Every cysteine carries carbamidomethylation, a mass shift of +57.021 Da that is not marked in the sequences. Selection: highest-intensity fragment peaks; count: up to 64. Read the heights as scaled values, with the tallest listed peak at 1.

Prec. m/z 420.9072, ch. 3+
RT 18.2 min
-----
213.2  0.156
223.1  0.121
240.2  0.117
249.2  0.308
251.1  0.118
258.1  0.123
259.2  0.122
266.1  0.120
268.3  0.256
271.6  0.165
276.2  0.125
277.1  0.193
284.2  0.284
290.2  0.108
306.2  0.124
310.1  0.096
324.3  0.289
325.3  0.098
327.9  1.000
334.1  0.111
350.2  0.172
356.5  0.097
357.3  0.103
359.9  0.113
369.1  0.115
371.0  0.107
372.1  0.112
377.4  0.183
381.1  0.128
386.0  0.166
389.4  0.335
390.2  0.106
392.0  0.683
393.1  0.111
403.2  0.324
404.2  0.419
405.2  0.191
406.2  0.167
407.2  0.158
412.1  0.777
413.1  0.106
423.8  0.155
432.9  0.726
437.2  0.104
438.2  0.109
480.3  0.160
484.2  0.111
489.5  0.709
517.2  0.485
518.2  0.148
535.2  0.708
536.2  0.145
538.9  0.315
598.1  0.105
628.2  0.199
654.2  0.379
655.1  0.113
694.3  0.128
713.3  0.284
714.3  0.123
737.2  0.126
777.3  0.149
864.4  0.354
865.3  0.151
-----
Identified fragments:
266.1 → b3-H2O or y2-H2O
284.2 → y2 or b3
381.1 → y3
389.4 → y8 2+
392.0 → y12 3+
412.1 → b9 2+
432.9 → y9 2+
438.2 → y4
484.2 → b5
489.5 → y10 2+ or b11 2+
517.2 → y5-H2O
518.2 → y5-H2O isotope
535.2 → y5
536.2 → y5 isotope
538.9 → y11 2+
777.3 → y8
864.4 → y9
865.3 → y9 isotope
Hits:
1. SPVLSGGKPGPHK, high
Chemical formula: C56H93N17O16
Calculated monoisotopic mass: 1259.6986 Da
Error: +0.9 ppm
Bonds covered: 7 of 12
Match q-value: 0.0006
Residues whose order the peaks leave open: V3-L4, G6-K8, P11-K13

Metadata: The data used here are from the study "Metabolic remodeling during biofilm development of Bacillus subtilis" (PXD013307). The sample material stems from Bacillus subtilis subsp. subtilis NCIB 3610 = ATCC 6051 = DSM 10. Digested with trypsin. The data were collected using HCD fragmentation. Fragment tolerance: 0.5 m/z.